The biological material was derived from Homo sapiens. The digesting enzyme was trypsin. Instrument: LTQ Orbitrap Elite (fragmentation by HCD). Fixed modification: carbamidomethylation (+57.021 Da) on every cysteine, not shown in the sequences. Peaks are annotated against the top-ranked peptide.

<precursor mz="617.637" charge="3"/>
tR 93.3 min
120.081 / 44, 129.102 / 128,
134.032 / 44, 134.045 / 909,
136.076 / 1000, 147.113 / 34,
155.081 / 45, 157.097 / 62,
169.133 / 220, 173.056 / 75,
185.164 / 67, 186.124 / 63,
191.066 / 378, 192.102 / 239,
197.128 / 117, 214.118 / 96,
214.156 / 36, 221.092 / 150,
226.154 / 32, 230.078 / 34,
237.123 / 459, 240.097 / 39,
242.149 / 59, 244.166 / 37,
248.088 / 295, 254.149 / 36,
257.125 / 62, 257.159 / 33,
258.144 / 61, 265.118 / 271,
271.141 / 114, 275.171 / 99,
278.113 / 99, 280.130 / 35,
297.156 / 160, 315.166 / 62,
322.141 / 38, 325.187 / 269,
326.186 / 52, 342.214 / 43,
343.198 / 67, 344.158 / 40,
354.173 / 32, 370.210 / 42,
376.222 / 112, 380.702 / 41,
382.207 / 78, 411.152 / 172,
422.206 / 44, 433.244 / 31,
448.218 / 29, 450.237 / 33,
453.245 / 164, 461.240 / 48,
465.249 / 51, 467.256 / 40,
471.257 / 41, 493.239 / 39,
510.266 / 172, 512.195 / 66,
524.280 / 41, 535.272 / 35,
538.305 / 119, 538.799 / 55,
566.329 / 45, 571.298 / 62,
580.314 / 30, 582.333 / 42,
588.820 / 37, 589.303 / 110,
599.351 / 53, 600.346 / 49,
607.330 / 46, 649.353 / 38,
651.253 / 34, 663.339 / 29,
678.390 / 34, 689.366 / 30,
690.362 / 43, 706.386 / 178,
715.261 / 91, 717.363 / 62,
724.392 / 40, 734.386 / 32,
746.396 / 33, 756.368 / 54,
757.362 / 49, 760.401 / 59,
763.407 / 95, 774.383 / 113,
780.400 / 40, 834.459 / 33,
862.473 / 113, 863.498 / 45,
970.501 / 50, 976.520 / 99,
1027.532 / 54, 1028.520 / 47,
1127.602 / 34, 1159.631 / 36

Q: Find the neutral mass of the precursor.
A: Neutral mass: 1849.889 Da; formula: (m/z − 1.00728) × 3.

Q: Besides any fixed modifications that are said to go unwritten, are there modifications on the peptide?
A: None.

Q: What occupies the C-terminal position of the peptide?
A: D, aspartate.

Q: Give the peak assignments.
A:
  129.10 internal-VG-CO
  134.05 y1
  136.08 immonium Y
  155.08 internal-GP
  157.10 internal-VG
  169.13 internal-PV-CO
  173.06 y2-H2O
  186.12 internal-VN-CO
  191.07 y2
  197.13 internal-PV
  214.12 internal-VN
  221.09 internal-YG
  230.08 y3-H2O
  237.12 a2
  248.09 y3
  254.15 internal-GPV
  257.13 internal-QQ
  265.12 b2
  271.14 internal-GVN
  278.11 internal-YGG
  297.16 internal-NVT-H2O
  315.17 internal-NVT
  322.14 internal-TYG
  325.19 internal-PVQ
  344.16 b3-H2O
  370.21 internal-VGVN
  382.21 internal-QGPV
  411.15 y4
  433.24 a4
  453.25 internal-PVQQ
  461.24 b4
  510.27 internal-PVQQG
  512.20 y5
  566.33 internal-PVGVNV
  571.30 b5-H2O
  589.30 b5
  689.37 a6
  717.36 b6
  756.37 b7-H2O
  757.36 b7-NH3
  774.38 b7
  970.50 b9
  1027.53 b10

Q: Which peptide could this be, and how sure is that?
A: YTPVQQGPVGVNVTYGGD (0.99)

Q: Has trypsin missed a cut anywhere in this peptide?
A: None were missed.